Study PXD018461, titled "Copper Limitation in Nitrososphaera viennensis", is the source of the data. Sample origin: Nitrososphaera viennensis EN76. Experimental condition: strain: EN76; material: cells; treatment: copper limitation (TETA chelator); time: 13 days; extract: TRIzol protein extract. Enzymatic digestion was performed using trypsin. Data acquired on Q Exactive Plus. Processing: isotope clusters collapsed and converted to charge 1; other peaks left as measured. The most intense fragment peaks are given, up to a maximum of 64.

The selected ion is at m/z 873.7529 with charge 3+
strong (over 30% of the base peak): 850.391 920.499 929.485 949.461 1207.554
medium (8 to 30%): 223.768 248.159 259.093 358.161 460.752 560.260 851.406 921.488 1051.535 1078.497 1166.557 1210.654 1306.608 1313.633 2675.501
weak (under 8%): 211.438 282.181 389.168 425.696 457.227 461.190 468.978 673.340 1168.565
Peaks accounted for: y2 = 248.16, internal EE = 259.09, internal VEE = 358.16, b7(2+) = 425.70, internal VVEE = 457.23, y8(2+) = 460.75, internal MPTM = 461.19, internal PTMMV = 560.26, internal PTMMVI = 673.34, b7 = 850.39, y8 = 920.50, b8 = 949.46, y9 = 1051.54, b9 = 1078.50, y10 = 1166.56, b10 = 1207.55, b11 = 1306.61, y11 = 1313.63
Leading candidate: KSEDYQVVEEVFDMPTMMVITK [90%]
Formula: C115H183N25O38S3; Monoisotopic mass: 2618.2318 Da; From protein: non-specific serine/threonine protein kinase (NVIE_017380, A0A060HLA8); Taxon: Nitrososphaera viennensis; Measured neutral mass: 2618.237 Da